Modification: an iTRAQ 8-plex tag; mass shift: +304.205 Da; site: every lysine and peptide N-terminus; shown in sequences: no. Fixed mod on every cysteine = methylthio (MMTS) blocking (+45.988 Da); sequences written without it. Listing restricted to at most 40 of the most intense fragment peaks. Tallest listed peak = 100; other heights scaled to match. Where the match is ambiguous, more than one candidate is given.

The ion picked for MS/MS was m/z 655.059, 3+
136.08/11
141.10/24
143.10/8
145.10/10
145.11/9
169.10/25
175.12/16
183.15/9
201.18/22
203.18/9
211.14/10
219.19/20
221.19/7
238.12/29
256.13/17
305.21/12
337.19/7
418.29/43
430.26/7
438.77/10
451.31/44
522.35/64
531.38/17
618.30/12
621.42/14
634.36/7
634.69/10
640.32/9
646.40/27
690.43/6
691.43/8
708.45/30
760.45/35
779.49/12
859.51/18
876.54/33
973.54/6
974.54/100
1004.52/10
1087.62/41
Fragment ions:
451.31: y1 +K
522.35: y2 +A
621.42: y3 +V
708.45: y4 +S
779.49: y5 +A
876.54: y6 +P
438.77: y6^2
418.29: b1 +I
531.38: b2 +L
646.40: b3 +D
760.45: b4 +N
859.51: b5 +V
974.54: b6 +D
1087.62: b7 +L
691.43: y4-NH3
430.26: y6-NH3^2
141.10: int. PA-CO
169.10: int. PA
183.15: int. LP-CO
211.14: int. LP
238.12: int. PAS-H2O
256.13: int. PAS
305.21: cleaved tag
Ranked matches:
- ILDNVDLPASVAK (99%)
Modifications: only the fixed ones
Calculated mass: 1962.1611 Da
Share of listed intensity explained: 78%
Observed mass: 1962.155 Da

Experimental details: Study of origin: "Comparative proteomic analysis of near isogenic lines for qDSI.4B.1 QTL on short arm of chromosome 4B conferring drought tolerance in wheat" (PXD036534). Taxonomy: Triticum aestivum. Protease: trypsin. For these measurements the instrument was Q Exactive HF.